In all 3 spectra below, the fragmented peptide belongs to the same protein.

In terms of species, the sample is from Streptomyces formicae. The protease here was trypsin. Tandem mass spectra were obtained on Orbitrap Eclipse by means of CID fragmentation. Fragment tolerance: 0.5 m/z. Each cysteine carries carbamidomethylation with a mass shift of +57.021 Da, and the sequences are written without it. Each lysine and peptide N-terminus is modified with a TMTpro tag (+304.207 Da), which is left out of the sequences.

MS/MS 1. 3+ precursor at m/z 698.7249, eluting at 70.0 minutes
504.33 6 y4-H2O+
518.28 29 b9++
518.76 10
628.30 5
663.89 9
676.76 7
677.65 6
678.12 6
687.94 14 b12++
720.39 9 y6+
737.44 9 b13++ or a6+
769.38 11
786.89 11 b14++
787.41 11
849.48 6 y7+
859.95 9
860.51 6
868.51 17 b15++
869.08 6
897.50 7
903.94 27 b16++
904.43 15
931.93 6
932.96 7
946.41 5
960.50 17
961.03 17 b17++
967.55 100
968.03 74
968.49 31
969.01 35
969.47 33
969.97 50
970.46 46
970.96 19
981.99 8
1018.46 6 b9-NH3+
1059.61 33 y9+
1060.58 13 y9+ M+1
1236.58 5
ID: ASGGTSGGRPLEVVYALR
Confidence: 0.99

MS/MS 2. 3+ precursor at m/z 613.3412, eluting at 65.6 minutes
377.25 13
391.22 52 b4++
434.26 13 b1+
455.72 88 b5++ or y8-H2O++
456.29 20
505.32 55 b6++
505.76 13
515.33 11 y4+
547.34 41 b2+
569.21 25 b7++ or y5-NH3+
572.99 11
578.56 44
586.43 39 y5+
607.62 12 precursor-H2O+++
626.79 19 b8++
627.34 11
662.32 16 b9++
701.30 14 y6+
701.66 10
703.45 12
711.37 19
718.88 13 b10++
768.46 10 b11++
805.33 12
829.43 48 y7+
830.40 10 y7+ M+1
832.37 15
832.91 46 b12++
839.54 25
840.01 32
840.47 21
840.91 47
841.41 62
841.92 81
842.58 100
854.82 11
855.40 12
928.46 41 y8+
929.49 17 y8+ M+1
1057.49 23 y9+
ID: EIPHEVQDALVQR
Confidence: 0.99

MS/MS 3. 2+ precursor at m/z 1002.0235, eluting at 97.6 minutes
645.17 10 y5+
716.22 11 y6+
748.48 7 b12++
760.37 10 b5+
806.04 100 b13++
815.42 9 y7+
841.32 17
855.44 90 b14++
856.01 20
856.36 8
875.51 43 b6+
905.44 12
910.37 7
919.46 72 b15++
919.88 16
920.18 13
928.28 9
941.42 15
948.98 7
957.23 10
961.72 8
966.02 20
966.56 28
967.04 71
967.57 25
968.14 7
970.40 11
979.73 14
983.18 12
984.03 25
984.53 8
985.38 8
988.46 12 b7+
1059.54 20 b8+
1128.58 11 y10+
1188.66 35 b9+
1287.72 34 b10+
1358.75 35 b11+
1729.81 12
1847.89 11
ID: AADVVDLAEVAHDVQF
Confidence: 0.99

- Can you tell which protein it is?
  Uncharacterized protein (KY5_6407c, A0A291QJ05).

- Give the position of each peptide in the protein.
  EIPHEVQDALVQR (67-79), ASGGTSGGRPLEVVYALR (148-165), AADVVDLAEVAHDVQF (417-432).

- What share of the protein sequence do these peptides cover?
  47/525 residues (9%).